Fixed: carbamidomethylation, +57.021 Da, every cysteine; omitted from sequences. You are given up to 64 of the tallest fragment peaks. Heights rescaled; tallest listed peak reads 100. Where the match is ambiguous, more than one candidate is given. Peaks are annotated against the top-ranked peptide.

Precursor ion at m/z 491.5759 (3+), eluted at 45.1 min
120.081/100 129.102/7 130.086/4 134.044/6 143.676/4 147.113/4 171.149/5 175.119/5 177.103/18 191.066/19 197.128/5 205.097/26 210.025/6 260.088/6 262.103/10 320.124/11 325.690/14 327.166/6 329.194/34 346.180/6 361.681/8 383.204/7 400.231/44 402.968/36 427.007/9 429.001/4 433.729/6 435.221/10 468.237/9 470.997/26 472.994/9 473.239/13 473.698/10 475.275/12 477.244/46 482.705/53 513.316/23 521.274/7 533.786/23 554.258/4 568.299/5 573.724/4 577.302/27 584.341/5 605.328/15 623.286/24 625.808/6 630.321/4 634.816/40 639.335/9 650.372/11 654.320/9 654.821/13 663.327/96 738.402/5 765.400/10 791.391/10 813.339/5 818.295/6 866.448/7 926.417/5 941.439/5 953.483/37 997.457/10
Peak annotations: y1 +R 175.119, y3 +PG 329.194, y4 +A 400.231, y5 +I 513.316, y6 +H 650.372, y6++ 325.690, y7 +D 765.400, y7++ 383.204, y8 +T 866.448, y8++ 433.729, y9 +S 953.483, y9++ 477.244, y10++ +I 533.786, y11++ +S 577.302, y12++ +D 634.816, y13++ +G 663.327, b2 +FG 205.097, b3 +D 320.124, y9-H2O++ 468.237, y11-H2O++ 568.299, y12-H2O++ 625.808, y13-H2O++ 654.320, a2 177.103, internal GDS 260.088, imm. F 120.081, y13-H2O++ M+1 654.821
Proposed sequence: FGDSISTDHIAPGR
Probability: 0.99
Other possibilities: none in contention
PTMs: none | Intensity explained: 62% | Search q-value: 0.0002 | Protein match: 3-isopropylmalate dehydratase small subunit (leuD, A0A916KLY0) | Residues: 9-22 | Protein's organism: Dehalococcoides mccartyi | Order not fixed by the main ion series: P12-G13

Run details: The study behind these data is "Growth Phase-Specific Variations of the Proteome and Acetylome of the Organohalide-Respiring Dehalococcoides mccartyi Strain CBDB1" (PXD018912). Source organism: Dehalococcoides mccartyi CBDB1. Sample details: strain: CBDB1; material: cells; medium: carbonate-buffered synthetic medium with acetate, hydrogen and 1,2,3-trichlorobenzene. Digestion of the proteins employed trypsin.